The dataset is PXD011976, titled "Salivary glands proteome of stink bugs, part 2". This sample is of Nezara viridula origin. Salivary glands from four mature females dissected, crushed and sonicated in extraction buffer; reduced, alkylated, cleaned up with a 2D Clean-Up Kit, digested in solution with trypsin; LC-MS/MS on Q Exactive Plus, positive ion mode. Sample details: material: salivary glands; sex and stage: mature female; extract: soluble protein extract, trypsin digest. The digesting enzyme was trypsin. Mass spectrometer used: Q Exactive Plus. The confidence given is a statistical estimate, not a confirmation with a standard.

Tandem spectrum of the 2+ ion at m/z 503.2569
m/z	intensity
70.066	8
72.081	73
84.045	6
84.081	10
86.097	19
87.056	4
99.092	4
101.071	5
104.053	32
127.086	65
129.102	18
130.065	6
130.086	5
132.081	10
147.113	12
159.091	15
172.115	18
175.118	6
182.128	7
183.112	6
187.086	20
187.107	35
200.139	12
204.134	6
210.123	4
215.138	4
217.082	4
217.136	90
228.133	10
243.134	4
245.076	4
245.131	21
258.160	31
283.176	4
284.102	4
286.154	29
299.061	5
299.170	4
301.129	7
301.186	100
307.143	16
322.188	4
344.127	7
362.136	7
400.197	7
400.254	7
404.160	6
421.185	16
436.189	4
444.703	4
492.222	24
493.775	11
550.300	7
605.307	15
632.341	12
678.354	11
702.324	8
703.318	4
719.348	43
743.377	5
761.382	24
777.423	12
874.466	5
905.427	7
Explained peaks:
y1 +K: 147.113
y2 +G: 204.134
y3 +P: 301.186
y4 +V: 400.254
y6 +TM: 632.341
y7 +E: 761.382
y8 +L: 874.466
b2 +ML: 245.131
y1-H2O: 129.102
y1-NH3: 130.086
y2-NH3: 187.107
y3-H2O: 283.176
y7-H2O: 743.377
a2: 217.136
int(LE-CO): 215.138
int(LE): 243.134
int(ETM-H2O): 344.127
int(ETM): 362.136
imm P: 70.066
imm V: 72.081
imm E-H2O: 84.045
imm K-NH3: 84.081
imm L/I: 86.097
imm M: 104.053
Likeliest peptide: MLETMVPGK - 0.98
Elemental formula: C43H76N10O13S2
Theoretical neutral mass: 1004.5035 Da
Share of listed intensity explained: 52%
Bonds covered: 7 of 8
Protein: Spectrin beta chain (NEZAVI_LOCUS1496, A0A9P0E8D2)
Organism: Nezara viridula
Probable co-eluting peptide: VWNLANC[Carbamidomethyl]K (2+), giving b2 286.154, y2 307.143, b3 400.197, y3 421.185, y4 492.222, y5 605.307, y6 719.348, y7 905.427